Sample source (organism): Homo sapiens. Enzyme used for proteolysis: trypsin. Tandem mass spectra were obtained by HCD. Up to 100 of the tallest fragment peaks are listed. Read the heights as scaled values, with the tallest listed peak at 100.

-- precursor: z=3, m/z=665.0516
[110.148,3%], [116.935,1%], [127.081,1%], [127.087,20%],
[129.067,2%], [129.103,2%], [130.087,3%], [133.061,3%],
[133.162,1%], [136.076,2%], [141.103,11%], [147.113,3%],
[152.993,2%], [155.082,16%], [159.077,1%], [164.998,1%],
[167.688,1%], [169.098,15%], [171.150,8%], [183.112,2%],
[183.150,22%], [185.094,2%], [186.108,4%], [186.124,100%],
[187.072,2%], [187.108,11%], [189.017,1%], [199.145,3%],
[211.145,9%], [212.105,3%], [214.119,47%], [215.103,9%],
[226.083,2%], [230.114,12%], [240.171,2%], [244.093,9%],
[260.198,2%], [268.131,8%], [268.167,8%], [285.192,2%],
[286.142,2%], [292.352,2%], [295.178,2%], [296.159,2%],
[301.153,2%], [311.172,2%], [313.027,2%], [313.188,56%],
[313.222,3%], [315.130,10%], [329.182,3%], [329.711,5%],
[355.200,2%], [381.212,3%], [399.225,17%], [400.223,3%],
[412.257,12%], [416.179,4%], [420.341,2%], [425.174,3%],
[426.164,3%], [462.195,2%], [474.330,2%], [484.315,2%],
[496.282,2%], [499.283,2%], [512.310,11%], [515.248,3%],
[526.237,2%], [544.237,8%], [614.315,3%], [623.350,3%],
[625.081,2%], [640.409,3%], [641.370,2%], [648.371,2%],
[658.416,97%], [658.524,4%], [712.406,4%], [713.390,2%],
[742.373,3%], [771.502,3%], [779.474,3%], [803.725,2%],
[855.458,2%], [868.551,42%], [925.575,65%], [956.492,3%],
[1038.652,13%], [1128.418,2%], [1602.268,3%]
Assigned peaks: 127.087 is internal-GP-28 | 129.103 is y1-18 | 130.087 is y1-17 | 147.113 is y1 | 155.082 is internal-GP | 159.077 is internal-AD-28 | 171.150 is internal-VV-28 | 183.150 is internal-PL-28 | 185.094 is internal-PS | 186.124 is a2 | 187.072 is internal-AD | 199.145 is internal-VV | 211.145 is internal-PL | 212.105 is internal-TQ-18 | 214.119 is b2 | 230.114 is internal-TQ | 244.093 is internal-DQ | 260.198 is y2 | 268.131 is internal-PST-18 | 268.167 is internal-IGP | 285.192 is a3 | 286.142 is internal-PST | 295.178 is b3-18 | 296.159 is b3-17 | 301.153 is internal-TQA | 311.172 is internal-VTQ-18 | 313.188 is b3 | 315.130 is internal-QAD | 329.182 is internal-VTQ | 329.711 is y6(2+) | 399.225 is internal-LPST | 400.223 is internal-VTQA | 412.257 is b4 | 416.179 is internal-TQAD | 474.330 is y4 | 496.282 is b5-17 | 512.310 is internal-PSTLI | 623.350 is b6-18 | 640.409 is y6-18 | 641.370 is b6 | 658.416 is y6 | 712.406 is b7 | 771.502 is y7 | 868.551 is y8 | 925.575 is y9 | 1038.652 is y10
Plausible peptides:
- NVVVTQADQIGPLPSTLIK (prob. 99%)
Chemical formula: C89H153N23O28 | Calculated mass: 1992.1255 Da | Error: +3.7 ppm | Cleavages seen: 13 of 18 | Species: Homo sapiens | Residues whose order the peaks leave open: N1-V2, T5-Q6, D8-Q9, P14-S15, T16-L17